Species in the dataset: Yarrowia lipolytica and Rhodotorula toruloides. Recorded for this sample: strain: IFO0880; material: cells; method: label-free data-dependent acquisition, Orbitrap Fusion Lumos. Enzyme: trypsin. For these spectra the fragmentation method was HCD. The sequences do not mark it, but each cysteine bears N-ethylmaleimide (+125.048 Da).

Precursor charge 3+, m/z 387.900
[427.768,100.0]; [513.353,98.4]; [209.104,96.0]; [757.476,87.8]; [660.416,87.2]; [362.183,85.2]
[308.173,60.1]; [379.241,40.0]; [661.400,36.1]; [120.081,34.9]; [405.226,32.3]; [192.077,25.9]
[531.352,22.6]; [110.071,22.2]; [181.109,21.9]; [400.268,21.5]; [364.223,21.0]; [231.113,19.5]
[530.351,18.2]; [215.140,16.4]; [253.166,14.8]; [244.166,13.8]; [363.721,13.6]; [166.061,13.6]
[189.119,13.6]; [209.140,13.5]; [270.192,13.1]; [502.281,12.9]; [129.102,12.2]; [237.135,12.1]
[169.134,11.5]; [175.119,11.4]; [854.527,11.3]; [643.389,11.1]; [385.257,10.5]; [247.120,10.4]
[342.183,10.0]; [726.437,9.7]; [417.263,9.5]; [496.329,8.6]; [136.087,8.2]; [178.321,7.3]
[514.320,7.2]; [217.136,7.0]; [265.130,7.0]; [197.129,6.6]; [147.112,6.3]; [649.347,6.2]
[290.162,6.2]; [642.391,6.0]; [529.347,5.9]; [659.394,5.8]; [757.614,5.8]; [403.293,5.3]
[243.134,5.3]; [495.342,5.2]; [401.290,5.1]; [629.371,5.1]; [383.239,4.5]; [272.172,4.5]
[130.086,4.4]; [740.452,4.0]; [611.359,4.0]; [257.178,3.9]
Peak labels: 147.112: y1; 244.166: y2; 400.268: y3; 513.353: y4; 257.178: y4^2+; 660.416: y5; 757.476: y6; 379.241: y6^2+; 854.527: y7; 427.768: y7^2+; 364.223: y9^3+; 209.104: b2; 308.173: b3; 405.226: b4; 502.281: b5; 649.347: b6; 129.102: y1-H2O; 130.086: y1-NH3; 383.239: y3-NH3; 495.342: y4-H2O; 496.329: y4-NH3; 643.389: y5-NH3; 740.452: y6-NH3; 290.162: b3-H2O; 181.109: a2; 169.134: internal VP-CO; 197.129: internal VP; 209.140: internal HV-CO; 237.135: internal HV; 270.192: internal LR; 342.183: internal PPF; 417.263: internal FLR; 110.071: H immonium; 120.081: F immonium
Leading candidate: AHVPPFLRPK
P(correct): 0.99
Mods: none
Matched intensity: 69%
Backbone bonds with an ion: 9 of 9
Observed mass: 1160.678 Da
Order not fixed by the main ion series: none